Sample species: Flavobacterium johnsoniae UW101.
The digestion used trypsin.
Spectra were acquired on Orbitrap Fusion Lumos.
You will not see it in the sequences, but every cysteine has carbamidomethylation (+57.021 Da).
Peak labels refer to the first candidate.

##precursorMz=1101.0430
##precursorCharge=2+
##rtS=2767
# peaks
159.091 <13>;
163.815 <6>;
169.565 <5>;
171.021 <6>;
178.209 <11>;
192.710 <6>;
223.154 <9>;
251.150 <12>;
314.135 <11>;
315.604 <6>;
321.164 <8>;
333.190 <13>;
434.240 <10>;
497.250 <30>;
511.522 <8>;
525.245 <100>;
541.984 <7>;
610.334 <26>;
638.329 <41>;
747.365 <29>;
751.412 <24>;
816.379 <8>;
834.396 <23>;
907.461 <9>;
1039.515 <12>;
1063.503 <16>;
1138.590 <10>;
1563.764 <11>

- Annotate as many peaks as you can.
  525.245 → b4
638.329 → b5
497.250 → a4
747.365 → y6
610.334 → a5
751.412 → b6
834.396 → y7
1063.503 → y9
159.091 → imm W
333.190 → y2
251.150 → internal IH
1039.515 → b9
1563.764 → y14
314.135 → internal PTD
434.240 → y3
1138.590 → b10
223.154 → internal IH-CO
907.461 → y16^2
816.379 → y7-H2O

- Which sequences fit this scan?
  (-17.03)-QYIHLLSSNVTQSPTDTWK - confident

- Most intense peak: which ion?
  m/z 525.245 corresponds to b4, i.e. the first 4 residues (QYIH), charge 1+.

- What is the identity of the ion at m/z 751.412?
  Peak m/z 751.412 -> b6: the first 6 residues (QYIHLL), charge 1+.

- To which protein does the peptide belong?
  TonB-dependent receptor, plug (Fjoh_1438, A5FJZ8), residues 665 to 683.